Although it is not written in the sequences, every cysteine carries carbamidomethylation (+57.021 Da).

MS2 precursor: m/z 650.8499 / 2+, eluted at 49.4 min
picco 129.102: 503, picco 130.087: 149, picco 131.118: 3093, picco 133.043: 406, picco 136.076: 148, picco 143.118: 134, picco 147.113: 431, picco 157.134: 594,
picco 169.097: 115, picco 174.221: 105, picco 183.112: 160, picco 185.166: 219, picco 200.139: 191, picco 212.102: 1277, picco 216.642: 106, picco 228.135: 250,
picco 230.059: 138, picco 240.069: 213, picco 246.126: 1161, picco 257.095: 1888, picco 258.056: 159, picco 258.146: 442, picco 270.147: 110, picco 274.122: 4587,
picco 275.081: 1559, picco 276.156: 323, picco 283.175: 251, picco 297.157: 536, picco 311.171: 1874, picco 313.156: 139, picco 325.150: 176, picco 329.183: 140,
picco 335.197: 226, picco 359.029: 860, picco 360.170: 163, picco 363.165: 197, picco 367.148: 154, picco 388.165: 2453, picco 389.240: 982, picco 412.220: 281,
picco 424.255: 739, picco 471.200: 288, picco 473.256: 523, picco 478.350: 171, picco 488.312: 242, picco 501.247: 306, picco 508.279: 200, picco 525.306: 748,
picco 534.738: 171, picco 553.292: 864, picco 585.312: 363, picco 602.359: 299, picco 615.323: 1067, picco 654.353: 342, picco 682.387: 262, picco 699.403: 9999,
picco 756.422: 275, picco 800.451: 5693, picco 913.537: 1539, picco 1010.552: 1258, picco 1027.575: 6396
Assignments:
ion	m/z
y1 +K	147.113
y2 +E	276.156
y3 +L	389.240
y4 +V	488.312
y5 +N	602.359
y6 +P	699.403
y7 +T	800.451
y8 +L	913.537
y9 +N	1027.575
b2 +LC	274.122
b3 +N	388.165
b4 +L	501.247
y1-H2O	129.102
y1-NH3	130.087
y2-H2O	258.146
y9-NH3	1010.552
a2	246.126
a3	360.170
a4	473.256
int. NL-CO	200.139
int. PN	212.102
int. NL	228.135
int. CN	275.081
int. PNV	311.171
int. NLT	329.183
int. TPNV	412.220
int. PNVL	424.255
immonium C(cam)	133.043
Proposed peptide: LCNLTPNVLEK
Posterior probability: 99%
Could also be: none in contention
PTMs: only the fixed ones; Calculated mass: 1299.6857 Da; Error: -0.3 ppm; Matched intensity: 75%; Backbone bonds with an ion: 9 of 10; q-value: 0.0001; Taxon: Plasmodium falciparum; Neutral mass: 1299.685 Da

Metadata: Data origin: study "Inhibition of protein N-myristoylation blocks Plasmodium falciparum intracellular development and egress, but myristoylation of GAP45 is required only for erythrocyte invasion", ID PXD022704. The sample analysed here came from Plasmodium falciparum 3D7. Recorded for this sample: strain: 3D7; material: schizont-stage parasites (saponin-lysed infected erythrocytes); treatment: vehicle (DMSO); time: 11 hours labelling, 34 to 45 hours post-invasion; medium: RPMI 1640 with Albumax II; extract: YnMyr-labelled proteins, neutravidin enriched. Cleaved with trypsin. Spectra were acquired on Q Exactive.